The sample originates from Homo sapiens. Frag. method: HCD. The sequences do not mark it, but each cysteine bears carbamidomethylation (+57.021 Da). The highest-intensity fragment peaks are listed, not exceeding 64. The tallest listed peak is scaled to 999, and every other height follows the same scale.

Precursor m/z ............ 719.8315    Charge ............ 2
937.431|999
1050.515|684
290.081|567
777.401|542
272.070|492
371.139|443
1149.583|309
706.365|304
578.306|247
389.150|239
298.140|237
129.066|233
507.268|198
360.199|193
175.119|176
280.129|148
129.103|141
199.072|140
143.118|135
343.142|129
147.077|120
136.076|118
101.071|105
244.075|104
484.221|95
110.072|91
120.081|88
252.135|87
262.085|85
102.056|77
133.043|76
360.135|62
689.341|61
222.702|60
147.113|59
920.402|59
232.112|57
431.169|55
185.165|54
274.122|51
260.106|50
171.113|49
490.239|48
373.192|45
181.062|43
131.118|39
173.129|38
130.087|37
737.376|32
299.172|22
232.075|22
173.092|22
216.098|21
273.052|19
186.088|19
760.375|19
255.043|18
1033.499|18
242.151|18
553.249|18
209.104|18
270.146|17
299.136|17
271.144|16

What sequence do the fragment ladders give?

Charge 2+ and m/z 719.8315 put the neutral mass of the precursor at 1437.648 Da.

y series, reading in from the C-terminus, initial value water plus a proton (19.018):
y1 175.119: +156.101 = R
y3 360.199: +185.080 = a mass that would fit A + N, or G + Q
y4 507.268: +147.069 = F
y5 578.306: +71.038 = A
y6 706.365: +128.059 = Q
y7 777.401: +71.036 = A
y8 937.431: +160.030 = C(+57.02)
y9 1050.515: +113.084 = L/I
y10 1149.583: +99.068 = V
Step from the final y ion to the whole peptide (MH+): 289.07 = a mass that would fit C(+57.02) + E

b series, N-terminal residue first, counted from a proton (1.007):
b2 290.081: +289.074 = a mass that would fit C(+57.02) + E
b3 389.150: +99.069 = V

From these steps alone: <gap 289.074>VLCAQAF<gap 185.080>R. Read L as L or I.

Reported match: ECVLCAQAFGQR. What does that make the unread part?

Gap 289.074 -> EC[+57.0215] (289.073)
Gap 185.080 -> GQ (185.080)
Peptide mass: 1437.649 Da (calculated).

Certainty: 99%
What each peak is:
- Imm-Q, 101.071
- a1, 102.056
- Imm-F, 120.081
- Imm-C(cam), 133.043
- y1, 175.119
- int(GQ), 186.088
- int(CA), 232.075
- int(CV-CO), 232.112
- int(CV), 260.106
- a2, 262.085
- b2-H2O, 272.070
- int(LC), 274.122
- b2, 290.081
- int(CAQ), 360.135
- y3, 360.199
- b3-H2O, 371.139
- int(CVL), 373.192
- b3, 389.150
- int(CAQA), 431.169
- b4-H2O, 484.221
- y4-NH3, 490.239
- y4, 507.268
- y5, 578.306
- y6-NH3, 689.341
- y6, 706.365
- y7-NH3, 760.375
- y7, 777.401
- y8-NH3, 920.402
- y8, 937.431
- y9-NH3, 1033.499
- y9, 1050.515
- y10, 1149.583